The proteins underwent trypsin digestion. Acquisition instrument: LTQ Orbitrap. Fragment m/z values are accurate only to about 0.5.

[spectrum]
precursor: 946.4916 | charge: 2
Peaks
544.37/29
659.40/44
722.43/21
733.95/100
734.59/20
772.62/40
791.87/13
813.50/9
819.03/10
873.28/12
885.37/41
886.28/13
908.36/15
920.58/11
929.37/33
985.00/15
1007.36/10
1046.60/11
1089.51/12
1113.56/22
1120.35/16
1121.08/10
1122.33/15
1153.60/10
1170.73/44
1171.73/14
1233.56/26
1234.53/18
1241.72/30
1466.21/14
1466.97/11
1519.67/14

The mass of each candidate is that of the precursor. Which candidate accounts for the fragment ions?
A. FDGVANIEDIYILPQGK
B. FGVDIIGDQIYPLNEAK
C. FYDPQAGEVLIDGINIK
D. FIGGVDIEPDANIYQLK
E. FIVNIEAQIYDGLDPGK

FYDPQAGEVLIDGINIK, choice C. In terms of matched b and y ions, the counts are 2 for A, 1 for B, 17 for C, 1 for D and 1 for E.

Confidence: 99%
Explained peaks:
733.95  y14²⁺
659.40  y6
1170.73  y11
885.37  y8
772.62  y7
1241.72  y12
544.37  y5
1233.56  b11
1113.56  y10
722.43  b6
1234.53  b11 iso1
1120.35  b10
908.36  b8
1171.73  y11 iso1
886.28  y8 iso1
791.87  y15²⁺
873.28  y16²⁺
1007.36  b9
1153.60  y11-NH3